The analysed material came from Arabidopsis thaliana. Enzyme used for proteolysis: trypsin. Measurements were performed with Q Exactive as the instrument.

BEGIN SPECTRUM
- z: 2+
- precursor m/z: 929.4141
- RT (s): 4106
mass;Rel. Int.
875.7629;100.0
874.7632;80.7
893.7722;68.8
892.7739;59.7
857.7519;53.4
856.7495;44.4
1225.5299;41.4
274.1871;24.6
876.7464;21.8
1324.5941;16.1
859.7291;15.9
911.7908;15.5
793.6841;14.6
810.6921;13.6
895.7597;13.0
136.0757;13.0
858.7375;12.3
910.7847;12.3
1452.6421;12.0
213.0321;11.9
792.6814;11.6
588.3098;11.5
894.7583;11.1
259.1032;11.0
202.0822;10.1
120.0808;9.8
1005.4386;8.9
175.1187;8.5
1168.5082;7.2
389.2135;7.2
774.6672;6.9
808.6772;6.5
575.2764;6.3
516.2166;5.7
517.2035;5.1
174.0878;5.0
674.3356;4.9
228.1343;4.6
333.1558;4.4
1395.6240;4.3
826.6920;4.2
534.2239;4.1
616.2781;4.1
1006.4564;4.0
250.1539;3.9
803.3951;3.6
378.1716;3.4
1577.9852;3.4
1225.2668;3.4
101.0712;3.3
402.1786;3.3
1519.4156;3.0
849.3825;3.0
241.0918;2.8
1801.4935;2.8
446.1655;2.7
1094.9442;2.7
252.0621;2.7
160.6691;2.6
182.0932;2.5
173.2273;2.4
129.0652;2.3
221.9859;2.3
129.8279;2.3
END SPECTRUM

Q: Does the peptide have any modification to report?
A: Negative.

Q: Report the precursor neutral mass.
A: With 1.00728 as the proton mass, (m/z − 1.00728) × 2 = 1856.814 Da.

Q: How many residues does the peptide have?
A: It contains 18 residues.

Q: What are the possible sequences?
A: NSGFGAVGYSDEVADDVR [99%]

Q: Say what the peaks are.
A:
| m/z | ion |
|---|---|
| 175.1187 | y_1 |
| 274.1871 | y_2 |
| 389.2135 | y_3 |
| 575.2764 | y_5 |
| 674.3356 | y_6 |
| 803.3951 | y_7 |
| 1005.4386 | y_9 |
| 1168.5082 | y_10 |
| 1225.5299 | y_11 |
| 1324.5941 | y_12 |
| 1395.6240 | y_13 |
| 1452.6421 | y_14 |
| 202.0822 | b_2 |
| 259.1032 | b_3 |
| 534.2239 | b_6 |
| 241.0918 | b_3-H2O |
| 446.1655 | b_5-NH3 |
| 516.2166 | b_6-H2O |
| 517.2035 | b_6-NH3 |
| 616.2781 | b_7-NH3 |
| 174.0878 | a_2 |
| 228.1343 | internal GAV |
| 333.1558 | internal GFGA |
| 120.0808 | immonium F |
| 136.0757 | immonium Y |
| 1006.4564 | y_9 isotope |

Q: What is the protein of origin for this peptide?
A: Protein SHORT-ROOT (SHR, Q9SZF7), residues 474 to 491; it is shared, with other genes numbering 1.

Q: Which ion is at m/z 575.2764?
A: m/z 575.2764 corresponds to y_5, i.e. the last 5 residues (ADDVR), charge 1+.

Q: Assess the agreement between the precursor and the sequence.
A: From the calculated m/z, 929.4161, an error of -2.2 ppm follows.

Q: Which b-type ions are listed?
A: b2, b3 and b6.